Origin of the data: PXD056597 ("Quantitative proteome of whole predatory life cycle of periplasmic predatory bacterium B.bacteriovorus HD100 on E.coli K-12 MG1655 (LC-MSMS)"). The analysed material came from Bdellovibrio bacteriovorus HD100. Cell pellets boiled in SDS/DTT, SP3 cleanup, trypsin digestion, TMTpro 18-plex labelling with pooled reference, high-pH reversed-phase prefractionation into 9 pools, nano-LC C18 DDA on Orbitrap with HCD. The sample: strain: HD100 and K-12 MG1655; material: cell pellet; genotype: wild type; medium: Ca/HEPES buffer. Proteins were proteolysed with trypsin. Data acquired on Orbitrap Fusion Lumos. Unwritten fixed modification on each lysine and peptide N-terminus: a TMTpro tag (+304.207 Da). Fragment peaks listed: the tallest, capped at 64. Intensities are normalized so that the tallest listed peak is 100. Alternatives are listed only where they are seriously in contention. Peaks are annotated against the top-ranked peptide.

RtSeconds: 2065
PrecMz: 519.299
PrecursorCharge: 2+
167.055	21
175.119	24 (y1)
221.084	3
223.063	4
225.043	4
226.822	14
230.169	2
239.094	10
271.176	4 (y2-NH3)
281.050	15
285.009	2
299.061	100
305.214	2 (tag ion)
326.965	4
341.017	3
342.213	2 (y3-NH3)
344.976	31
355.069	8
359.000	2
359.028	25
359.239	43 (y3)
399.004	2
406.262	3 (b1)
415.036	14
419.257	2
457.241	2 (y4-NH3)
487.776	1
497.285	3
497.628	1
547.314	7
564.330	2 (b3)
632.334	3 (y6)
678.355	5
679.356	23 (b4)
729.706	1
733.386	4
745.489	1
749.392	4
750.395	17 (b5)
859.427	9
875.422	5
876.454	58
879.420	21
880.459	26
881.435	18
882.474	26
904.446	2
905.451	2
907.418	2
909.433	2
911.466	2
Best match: TGTDALR
P(correct): 0.90
Elemental formula: C37[13C]7H77N11[15N]2O15
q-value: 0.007
Protein: Microtubule binding protein (Bd1167, Q6MNS1)
Protein positions: 42-48
Species: Bdellovibrio bacteriovorus
Order taken from the database: G2-T3